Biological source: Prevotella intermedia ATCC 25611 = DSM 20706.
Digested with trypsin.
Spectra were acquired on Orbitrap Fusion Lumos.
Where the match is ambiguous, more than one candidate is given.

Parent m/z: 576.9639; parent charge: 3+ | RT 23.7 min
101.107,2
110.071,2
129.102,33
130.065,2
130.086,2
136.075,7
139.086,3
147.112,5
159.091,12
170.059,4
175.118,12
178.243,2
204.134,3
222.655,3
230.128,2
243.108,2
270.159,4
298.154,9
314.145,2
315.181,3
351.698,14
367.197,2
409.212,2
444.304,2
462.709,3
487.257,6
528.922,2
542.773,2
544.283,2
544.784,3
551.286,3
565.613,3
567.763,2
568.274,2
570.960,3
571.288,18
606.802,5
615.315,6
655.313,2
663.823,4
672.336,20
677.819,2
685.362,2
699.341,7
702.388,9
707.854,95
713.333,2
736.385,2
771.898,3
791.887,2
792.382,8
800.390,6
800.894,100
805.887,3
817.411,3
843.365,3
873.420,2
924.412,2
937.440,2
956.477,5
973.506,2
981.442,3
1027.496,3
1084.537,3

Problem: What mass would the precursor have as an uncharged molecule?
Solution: The value is 1727.870 Da, the product of (m/z − 1.00728) and 3.

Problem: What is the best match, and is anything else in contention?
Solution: KWANQQGVDEEIRR - near certain, 99%

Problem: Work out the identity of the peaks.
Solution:
175.118  y1 +R
444.304  y3 +IR
222.655  y3 2+
702.388  y5 +EE
351.698  y5 2+
817.411  y6 +D
409.212  y6 2+
973.506  y8 +GV
487.257  y8 2+
551.286  y9 2+ +Q
615.315  y10 2+ +Q
672.336  y11 2+ +N
707.854  y12 2+ +A
800.894  y13 2+ +W
315.181  b2 +KW
1027.496  b9
685.362  y5-NH3
800.390  y6-NH3
956.477  y8-NH3
1084.537  y9-NH3
542.773  y9-NH3 2+
606.802  y10-NH3 2+
663.823  y11-NH3 2+
699.341  y12-NH3 2+
791.887  y13-H2O 2+
792.382  y13-NH3 2+
298.154  b2-NH3
101.107  a1
570.960  prec-H2O 3+
571.288  prec-NH3 3+
243.108  internal NQ
314.145  internal ANQ
159.091  imm W